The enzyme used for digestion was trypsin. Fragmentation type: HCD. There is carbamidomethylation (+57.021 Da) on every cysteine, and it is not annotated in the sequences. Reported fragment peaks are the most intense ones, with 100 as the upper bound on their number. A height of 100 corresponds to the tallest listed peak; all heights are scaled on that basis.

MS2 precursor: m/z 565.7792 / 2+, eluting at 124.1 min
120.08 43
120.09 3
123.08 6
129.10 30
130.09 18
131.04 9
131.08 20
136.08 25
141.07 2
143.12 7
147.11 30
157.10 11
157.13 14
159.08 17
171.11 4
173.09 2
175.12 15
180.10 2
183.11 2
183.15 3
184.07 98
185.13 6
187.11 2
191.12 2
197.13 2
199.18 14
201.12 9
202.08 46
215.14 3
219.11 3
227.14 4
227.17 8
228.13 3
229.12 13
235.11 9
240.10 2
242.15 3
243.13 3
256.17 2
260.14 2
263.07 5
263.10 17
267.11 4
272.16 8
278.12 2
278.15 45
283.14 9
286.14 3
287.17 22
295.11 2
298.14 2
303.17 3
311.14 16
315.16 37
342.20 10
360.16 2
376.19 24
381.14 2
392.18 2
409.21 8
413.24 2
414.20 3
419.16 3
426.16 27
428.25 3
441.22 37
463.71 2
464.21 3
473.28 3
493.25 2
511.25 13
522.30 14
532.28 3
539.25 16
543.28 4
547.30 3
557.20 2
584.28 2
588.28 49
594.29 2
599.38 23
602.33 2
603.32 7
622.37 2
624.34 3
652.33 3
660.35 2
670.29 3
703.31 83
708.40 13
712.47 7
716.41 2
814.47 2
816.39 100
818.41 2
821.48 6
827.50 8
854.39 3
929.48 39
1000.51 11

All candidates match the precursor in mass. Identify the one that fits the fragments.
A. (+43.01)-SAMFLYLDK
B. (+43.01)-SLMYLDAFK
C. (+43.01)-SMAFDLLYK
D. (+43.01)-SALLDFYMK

Answer: D, (+43.01)-SALLDFYMK.

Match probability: 0.99
Assigned peaks:
120.08 F immonium
129.10 y1-18
130.09 y1-17
131.04 b1
136.08 Y immonium
147.11 y1
157.13 AL-28 internal
184.07 b2-18
185.13 AL internal
199.18 LL-28 internal
201.12 LD-28 internal
202.08 b2
227.17 LL internal
229.12 LD internal
235.11 DF-28 internal
260.14 y2-18
263.10 DF internal
267.11 YM-28 internal
278.15 y2
283.14 FY-28 internal
287.17 a3
295.11 YM internal
311.14 FY internal
315.16 b3
342.20 LLD internal
376.19 LDF internal
413.24 ALLD internal
426.16 DFY internal
428.25 b4
441.22 y3
539.25 LDFY internal
543.28 b5
588.28 y4
703.31 y5
816.39 y6
929.48 y7
1000.51 y8